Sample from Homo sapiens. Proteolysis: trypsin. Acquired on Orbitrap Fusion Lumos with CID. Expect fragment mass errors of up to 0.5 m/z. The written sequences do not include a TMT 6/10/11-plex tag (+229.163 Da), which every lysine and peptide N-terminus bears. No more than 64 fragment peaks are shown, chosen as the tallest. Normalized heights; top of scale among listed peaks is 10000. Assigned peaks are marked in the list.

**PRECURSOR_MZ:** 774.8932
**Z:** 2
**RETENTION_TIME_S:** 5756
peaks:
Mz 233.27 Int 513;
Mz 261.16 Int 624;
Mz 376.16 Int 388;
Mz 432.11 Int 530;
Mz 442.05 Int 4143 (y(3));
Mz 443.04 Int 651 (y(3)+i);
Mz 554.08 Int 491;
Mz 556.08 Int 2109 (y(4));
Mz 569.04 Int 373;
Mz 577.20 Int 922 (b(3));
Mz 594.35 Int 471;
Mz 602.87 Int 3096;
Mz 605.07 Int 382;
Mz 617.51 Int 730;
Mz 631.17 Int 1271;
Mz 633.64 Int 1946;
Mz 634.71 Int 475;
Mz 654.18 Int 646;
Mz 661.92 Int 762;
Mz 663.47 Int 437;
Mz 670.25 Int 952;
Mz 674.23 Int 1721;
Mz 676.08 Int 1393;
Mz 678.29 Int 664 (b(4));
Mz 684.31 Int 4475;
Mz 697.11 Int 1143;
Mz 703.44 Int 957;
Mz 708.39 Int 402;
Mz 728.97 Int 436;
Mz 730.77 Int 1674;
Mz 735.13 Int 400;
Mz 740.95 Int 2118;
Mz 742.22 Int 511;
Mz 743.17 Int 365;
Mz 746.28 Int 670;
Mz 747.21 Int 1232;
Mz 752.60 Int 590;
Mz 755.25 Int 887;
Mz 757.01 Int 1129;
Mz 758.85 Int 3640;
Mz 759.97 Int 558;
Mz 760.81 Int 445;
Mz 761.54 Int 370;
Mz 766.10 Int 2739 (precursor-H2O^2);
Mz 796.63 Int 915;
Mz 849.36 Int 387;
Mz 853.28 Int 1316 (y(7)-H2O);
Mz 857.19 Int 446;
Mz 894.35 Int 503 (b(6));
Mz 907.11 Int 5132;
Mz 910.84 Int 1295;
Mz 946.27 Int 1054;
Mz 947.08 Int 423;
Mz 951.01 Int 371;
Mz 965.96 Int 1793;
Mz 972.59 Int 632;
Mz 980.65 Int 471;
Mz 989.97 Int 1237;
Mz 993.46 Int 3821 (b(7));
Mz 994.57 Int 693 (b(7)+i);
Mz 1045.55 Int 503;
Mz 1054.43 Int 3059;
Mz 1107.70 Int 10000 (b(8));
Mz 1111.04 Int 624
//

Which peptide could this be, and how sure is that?
SFITTDVNPYY, probability 99%

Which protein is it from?
Leucine--tRNA ligase, cytoplasmic (LARS1, Q9P2J5), residues 204 to 214.

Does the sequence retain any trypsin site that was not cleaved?
It has none.

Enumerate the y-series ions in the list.
y3 and y4.